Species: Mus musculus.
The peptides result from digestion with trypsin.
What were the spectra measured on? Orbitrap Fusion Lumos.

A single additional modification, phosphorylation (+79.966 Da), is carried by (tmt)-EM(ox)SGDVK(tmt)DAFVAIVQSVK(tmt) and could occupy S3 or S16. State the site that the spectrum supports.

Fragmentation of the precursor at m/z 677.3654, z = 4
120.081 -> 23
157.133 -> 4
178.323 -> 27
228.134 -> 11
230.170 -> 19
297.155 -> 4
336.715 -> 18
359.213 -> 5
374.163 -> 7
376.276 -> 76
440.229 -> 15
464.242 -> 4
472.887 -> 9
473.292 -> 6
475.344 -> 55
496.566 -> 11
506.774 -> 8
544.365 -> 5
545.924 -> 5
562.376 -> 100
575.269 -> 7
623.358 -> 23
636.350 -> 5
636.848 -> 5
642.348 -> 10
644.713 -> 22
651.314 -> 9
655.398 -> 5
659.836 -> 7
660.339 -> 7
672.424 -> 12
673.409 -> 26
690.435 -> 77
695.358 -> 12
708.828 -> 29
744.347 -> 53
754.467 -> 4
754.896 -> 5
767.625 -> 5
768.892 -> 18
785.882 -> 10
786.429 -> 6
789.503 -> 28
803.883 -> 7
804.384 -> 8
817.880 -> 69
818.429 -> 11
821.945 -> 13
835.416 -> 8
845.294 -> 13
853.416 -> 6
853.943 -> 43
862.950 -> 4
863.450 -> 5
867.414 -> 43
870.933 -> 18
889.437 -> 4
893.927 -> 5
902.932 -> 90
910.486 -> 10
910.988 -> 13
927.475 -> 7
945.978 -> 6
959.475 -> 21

Fits S3, not S16: y3+ at 562.376, y4+ at 690.435 and b12++ at 902.932. It is on S3, making the peptide (tmt)-EM(ox)S(ph)GDVK(tmt)DAFVAIVQSVK(tmt).

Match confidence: 99%
Explained peaks: 562.376 y3+, 902.932 b12++, 690.435 y4+, 376.276 y1+, 817.880 b10++, 475.344 y2+, 744.347 b9++, 853.943 b12-H3PO4++, 867.414 b11++, 708.828 b8++, 789.503 y5+, 673.409 y4-NH3+, 120.081 imm(F), 959.475 b13++, 230.170 cleaved tag, 336.715 y4-H2O++, 768.892 b10-H3PO4++, 845.294 b5+, 910.988 b13-H3PO4++ 13C, 695.358 b9-H3PO4++, 672.424 y4-H2O+, 228.134 int(VQ), 818.429 b11-H3PO4++, 910.486 b13-H3PO4++, 651.314 b7++, 575.269 b3-H3PO4+, 660.339 b8-H3PO4++ 13C, 659.836 b8-H3PO4++, 473.292 int(K(tmt)D), 544.365 y3-H2O+, 893.927 b12-H2O++, 359.213 b1+